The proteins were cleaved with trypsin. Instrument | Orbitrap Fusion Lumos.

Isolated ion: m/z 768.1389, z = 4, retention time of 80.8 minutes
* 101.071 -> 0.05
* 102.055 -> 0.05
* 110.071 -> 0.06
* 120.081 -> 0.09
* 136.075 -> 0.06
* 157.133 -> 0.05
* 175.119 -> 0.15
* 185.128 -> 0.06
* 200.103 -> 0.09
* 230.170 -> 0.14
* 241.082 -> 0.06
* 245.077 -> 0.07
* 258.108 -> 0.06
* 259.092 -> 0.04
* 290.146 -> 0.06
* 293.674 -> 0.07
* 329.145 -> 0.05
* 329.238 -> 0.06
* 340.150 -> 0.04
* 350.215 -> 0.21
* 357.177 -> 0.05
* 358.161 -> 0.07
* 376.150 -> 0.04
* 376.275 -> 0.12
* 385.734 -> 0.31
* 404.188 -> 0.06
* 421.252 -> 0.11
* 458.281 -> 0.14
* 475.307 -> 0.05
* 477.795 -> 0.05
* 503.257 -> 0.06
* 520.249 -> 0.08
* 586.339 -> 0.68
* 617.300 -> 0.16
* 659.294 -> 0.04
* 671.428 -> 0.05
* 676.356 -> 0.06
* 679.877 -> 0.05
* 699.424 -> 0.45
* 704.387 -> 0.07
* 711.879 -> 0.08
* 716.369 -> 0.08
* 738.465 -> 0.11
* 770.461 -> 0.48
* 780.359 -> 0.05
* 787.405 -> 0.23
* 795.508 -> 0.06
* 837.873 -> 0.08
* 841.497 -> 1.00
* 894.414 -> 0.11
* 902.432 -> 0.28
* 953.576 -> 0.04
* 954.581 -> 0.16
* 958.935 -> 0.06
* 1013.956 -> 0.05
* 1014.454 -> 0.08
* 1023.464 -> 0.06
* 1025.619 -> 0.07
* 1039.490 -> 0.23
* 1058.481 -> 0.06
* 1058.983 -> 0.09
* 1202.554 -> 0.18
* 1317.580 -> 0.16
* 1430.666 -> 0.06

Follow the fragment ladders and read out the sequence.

At charge 4+, a precursor m/z of 768.1389 gives a neutral mass of 3068.526 Da.

y series, reading in from the C-terminus, initial value water plus a proton (19.018):
y1 175.119: +156.101 = R
y2 290.146: +115.027 = D
y3 404.188: +114.042 = N
y4 503.257: +99.069 = V
y5 617.300: +114.043 = N
y6 716.369: +99.069 = V
y7 787.405: +71.036 = A
y8 902.432: +115.027 = D
y9 1039.490: +137.058 = H
y10 1202.554: +163.064 = Y
y11 1317.580: +115.026 = D
y12 1430.666: +113.086 = L/I
Between the last y ion and the whole peptide (MH+): 1638.87 = an unread stretch

We read the b series from the N-terminus, starting from a proton (1.007):
b1 329.238: +328.231 = V with the terminal +229.16
b2 458.281: +129.043 = E
b3 586.339: +128.058 = Q
b4 699.424: +113.085 = L/I
b5 770.461: +71.037 = A
b6 841.497: +71.036 = A
b7 954.581: +113.084 = L/I
b8 1025.619: +71.038 = A

Across the two ladders, b 1025.619 to the complement of y 1430.666: 614.26 = an unread stretch

Partial sequence: [TMT6plex]-VEQLAALA[614.26 Da]LDYHDAVNVNDR. Each L may be isoleucine.

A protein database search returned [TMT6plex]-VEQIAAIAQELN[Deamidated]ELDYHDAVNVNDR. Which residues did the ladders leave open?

QELN[Deamidated]E accounts for the 614.26 gap (calc. 614.255).
The whole peptide comes to 3068.525 Da, against 3068.526 measured.

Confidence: almost certain, 98%
Explained peaks: 101.071 (imm Q), 102.055 (imm E), 110.071 (imm H), 136.075 (imm Y), 157.133 (internal-IA-28), 175.119 (y1), 185.128 (internal-IA), 200.103 (internal-AQ), 230.170 (cleaved tag), 245.077 (internal-N[Deamidated]E), 258.108 (internal-EQ), 290.146 (y2), 329.145 (internal-AQE), 329.238 (b1), 340.150 (internal-ELN[Deamidated]-18), 358.161 (internal-ELN[Deamidated]), 404.188 (y3), 458.281 (b2), 503.257 (y4), 520.249 (y9^2), 586.339 (b3), 617.300 (y5), 659.294 (y11^2), 671.428 (a4), 699.424 (b4), 716.369 (y6), 770.461 (b5), 780.359 (y13^2), 787.405 (y7), 837.873 (y14^2), 841.497 (b6), 894.414 (y15^2), 902.432 (y8), 954.581 (b7), 958.935 (y16^2), 1013.956 (y17-18^2), 1014.454 (y17-17^2), 1025.619 (b8), 1039.490 (y9), 1058.481 (y18^2), 1058.983 (y18^2+i), 1202.554 (y10), 1317.580 (y11), 1430.666 (y12)